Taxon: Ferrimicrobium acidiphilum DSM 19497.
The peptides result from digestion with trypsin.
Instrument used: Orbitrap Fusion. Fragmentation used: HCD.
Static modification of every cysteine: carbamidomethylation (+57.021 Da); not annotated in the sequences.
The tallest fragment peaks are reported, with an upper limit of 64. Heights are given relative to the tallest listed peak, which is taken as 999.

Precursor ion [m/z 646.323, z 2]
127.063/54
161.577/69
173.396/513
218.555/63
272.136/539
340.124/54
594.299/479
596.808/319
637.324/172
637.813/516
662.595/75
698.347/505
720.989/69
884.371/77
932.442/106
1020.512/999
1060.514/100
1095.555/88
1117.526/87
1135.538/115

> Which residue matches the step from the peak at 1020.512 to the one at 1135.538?
The spacing comes out at 115.026. That corresponds to aspartate (D), residue mass 115.027.

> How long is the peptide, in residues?
11 residues in total.

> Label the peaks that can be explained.
y5 = 594.299 | y9 = 1020.512 | y10 +D = 1135.538 | b2 +RD = 272.136 | b6 = 698.347 | b8 +SF = 932.442 | b9 +Q = 1060.514 | b10 +G = 1117.526 | precursor-H2O++ = 637.324 | precursor-NH3++ = 637.813

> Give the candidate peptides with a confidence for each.
RDPTLDSFQGR [near certain, 99%]

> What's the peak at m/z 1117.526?
m/z 1117.526: b10, the first 10 residues (RDPTLDSFQG), charge 1+.